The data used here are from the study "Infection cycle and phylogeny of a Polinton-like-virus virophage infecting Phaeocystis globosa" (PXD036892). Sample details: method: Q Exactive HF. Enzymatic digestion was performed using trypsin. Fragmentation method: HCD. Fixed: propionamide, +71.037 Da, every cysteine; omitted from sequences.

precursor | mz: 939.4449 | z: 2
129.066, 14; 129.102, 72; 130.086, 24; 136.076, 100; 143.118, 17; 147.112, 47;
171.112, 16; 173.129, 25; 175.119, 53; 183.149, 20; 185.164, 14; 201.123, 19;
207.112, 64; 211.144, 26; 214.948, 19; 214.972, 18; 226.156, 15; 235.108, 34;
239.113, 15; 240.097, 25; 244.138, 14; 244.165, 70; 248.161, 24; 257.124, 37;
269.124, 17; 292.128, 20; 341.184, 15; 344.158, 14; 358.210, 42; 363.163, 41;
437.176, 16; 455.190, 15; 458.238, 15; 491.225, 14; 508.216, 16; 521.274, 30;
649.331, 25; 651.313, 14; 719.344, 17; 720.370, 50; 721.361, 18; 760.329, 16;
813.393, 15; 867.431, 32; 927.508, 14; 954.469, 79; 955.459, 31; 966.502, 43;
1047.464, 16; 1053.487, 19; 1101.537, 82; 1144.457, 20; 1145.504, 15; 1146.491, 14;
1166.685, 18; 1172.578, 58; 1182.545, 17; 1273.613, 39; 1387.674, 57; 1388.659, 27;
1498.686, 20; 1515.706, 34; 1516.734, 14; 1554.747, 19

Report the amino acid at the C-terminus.
It is lysine (K).

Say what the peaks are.
147.112: y1 +K
244.165: y2 +P
358.210: y3 +N
521.274: y4 +Y
649.331: y5 +Q
720.370: y6 +A
867.431: y7 +F
954.469: y8 +S
1101.537: y9 +F
1172.578: y10 +A
1273.613: y11 +T
1387.674: y12 +N
1515.706: y13 +Q
235.108: b2 +AY
363.163: b3 +Q
491.225: b4 +Q
129.102: y1-H2O
130.086: y1-NH3
226.156: y2-H2O
341.184: y3-NH3
1498.686: y13-NH3
813.393: y14-H2O^2
760.329: b7-NH3
207.112: a2
257.124: internal QQ
292.128: internal YQ
344.158: internal QNT
136.076: immonium Y

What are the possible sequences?
AYQQNTAFSFAQYNPK (high)